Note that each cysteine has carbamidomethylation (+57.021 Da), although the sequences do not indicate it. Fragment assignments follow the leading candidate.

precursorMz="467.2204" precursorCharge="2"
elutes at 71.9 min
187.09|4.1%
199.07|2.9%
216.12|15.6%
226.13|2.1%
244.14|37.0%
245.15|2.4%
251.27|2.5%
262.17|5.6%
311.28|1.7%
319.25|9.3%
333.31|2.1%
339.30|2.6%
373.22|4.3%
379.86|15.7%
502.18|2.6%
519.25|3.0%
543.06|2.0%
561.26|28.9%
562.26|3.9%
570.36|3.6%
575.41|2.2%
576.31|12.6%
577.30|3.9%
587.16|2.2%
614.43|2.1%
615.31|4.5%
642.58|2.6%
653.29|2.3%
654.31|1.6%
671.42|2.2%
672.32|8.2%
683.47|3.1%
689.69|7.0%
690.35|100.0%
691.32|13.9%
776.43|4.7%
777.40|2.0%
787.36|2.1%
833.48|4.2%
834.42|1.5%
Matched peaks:
262.17  y2 +DK
319.25  y3 +G
561.26  y5 +EL
690.35  y6 +E
244.14  b2 +GW
373.22  b3 +E
502.18  b4 +E
615.31  b5 +L
672.32  b6 +G
787.36  b7 +D
226.13  b2-H2O
216.12  a2
562.26  y5 13C
691.32  y6 13C
First choice: GWEELGDK
Est. probability: 0.99
Elemental formula: C41H60N10O15; Theoretical neutral mass: 932.4240 Da; Matched intensity: 71%; From protein: Transferase (B9G79_03580, A0A1Z3N5F8); Organism: Bdellovibrio bacteriovorus; Neutral mass: 932.426 Da; Residues the ladder does not order: G1-W2

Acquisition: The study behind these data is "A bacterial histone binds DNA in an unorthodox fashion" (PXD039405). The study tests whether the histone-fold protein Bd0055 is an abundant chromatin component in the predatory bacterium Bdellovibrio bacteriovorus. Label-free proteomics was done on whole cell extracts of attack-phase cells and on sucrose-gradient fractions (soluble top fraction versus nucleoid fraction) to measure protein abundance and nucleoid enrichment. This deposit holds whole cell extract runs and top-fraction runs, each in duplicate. The sample: organism: Bdellovibrio bacteriovorus; material: cells; extract: sucrose gradient top fraction (soluble cytosolic proteins); method: LTQ Orbitrap Velos, CID, 120 min stepped gradient. The sample was digested using trypsin. Ions fragmented via CID. Fragment tolerance: 0.5 m/z.